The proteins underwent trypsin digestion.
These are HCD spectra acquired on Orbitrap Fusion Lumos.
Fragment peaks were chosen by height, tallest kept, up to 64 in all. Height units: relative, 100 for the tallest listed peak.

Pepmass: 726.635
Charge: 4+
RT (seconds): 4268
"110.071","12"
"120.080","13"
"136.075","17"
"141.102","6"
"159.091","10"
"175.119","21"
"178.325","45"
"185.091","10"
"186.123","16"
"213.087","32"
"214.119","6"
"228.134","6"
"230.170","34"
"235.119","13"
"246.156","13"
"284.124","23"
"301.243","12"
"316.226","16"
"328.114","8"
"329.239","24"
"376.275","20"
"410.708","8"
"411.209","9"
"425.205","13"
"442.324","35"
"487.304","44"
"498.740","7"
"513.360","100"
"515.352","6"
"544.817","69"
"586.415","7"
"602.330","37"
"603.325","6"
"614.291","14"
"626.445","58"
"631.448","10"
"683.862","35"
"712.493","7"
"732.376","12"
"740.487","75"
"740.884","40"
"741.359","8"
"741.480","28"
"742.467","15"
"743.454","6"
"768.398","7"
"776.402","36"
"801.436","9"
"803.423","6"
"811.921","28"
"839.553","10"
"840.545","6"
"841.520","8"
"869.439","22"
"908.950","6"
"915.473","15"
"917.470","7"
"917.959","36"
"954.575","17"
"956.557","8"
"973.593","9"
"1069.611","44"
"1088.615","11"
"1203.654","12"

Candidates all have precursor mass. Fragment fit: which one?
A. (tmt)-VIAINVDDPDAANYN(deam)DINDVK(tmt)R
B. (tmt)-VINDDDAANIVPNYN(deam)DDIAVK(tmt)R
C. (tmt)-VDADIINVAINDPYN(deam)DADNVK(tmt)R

A, that is, (tmt)-VIAINVDDPDAANYN(deam)DINDVK(tmt)R. Ion matches (b and y): 22 for A, 5 for B and 6 for C.

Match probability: 99%
Peak labels: 136.075 = imm(Y), 175.119 = y1, 185.091 = int DP-CO, 186.123 = int NV-CO, 213.087 = int DP, 214.119 = int NV, 228.134 = int IN, 230.170 = intact tag, 284.124 = int PDA, 301.243 = a1, 316.226 = y3(2+), 328.114 = int DDP, 329.239 = b1, 442.324 = b2, 487.304 = y6(2+), 513.360 = b3, 515.352 = y2-NH3, 544.817 = y7(2+), 602.330 = y8(2+), 626.445 = b4, 631.448 = y3, 683.862 = y9(2+), 712.493 = a5, 732.376 = y10-NH3(2+), 740.487 = b5, 740.884 = y10(2+), 776.402 = y11(2+), 811.921 = y12(2+), 839.553 = b6, 869.439 = y13(2+), 908.950 = y14-H2O(2+), 917.959 = y14(2+), 954.575 = b7, 973.593 = y6, 1069.611 = b8, 1203.654 = y8